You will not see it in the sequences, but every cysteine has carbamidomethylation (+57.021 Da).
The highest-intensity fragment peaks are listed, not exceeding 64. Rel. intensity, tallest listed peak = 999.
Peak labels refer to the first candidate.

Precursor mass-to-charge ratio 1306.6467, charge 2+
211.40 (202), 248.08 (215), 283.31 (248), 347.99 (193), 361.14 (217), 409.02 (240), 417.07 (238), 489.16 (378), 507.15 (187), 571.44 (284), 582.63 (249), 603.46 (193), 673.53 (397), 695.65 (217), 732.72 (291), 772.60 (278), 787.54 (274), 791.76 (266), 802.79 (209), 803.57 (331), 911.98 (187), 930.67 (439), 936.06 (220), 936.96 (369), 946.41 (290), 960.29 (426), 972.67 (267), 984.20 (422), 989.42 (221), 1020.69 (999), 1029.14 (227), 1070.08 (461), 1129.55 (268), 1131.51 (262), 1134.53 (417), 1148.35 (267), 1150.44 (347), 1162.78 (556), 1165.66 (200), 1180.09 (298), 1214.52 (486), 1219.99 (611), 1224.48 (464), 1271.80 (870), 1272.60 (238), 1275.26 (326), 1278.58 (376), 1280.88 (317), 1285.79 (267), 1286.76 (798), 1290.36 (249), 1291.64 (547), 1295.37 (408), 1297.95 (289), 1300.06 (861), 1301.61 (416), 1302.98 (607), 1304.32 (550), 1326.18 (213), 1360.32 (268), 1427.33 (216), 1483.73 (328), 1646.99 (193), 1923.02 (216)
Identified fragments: 248.08 (y2); 361.14 (y3); 489.16 (y4); 603.46 (y5); 803.57 (y7); 911.98 (y15(2+)); 1129.55 (y9); 1297.95 (precursor-H2O(2+)); 1483.73 (b13); 1646.99 (b14)
Putative IDs: {"SLDDLFVHTLQDVYYAENQITK": "90%"}
Modified residues: none
Monoisotopic mass: 2611.2806 Da
Mass error: -0.7 ppm
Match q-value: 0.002
From protein: Ferritin-like domain-containing protein (BK022_08380, A0A1S1P6T4)
Organism: Methylorubrum extorquens
Neutral mass: 2611.279 Da

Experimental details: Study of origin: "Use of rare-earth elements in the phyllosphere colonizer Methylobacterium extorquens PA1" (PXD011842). Origin (species): Methylorubrum extorquens PA1. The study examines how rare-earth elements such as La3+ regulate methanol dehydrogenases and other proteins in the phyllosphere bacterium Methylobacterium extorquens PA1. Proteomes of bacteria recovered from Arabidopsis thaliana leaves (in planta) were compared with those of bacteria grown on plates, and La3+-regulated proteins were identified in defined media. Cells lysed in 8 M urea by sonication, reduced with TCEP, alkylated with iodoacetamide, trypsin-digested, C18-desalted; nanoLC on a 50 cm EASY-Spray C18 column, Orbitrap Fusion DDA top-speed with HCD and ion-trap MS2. The sample: strain: PA1; material: bacterial cells. The proteins had been digested by trypsin. Acquisition: HCD on Orbitrap Fusion. Fragment masses are of low resolution, good to about 0.5 m/z.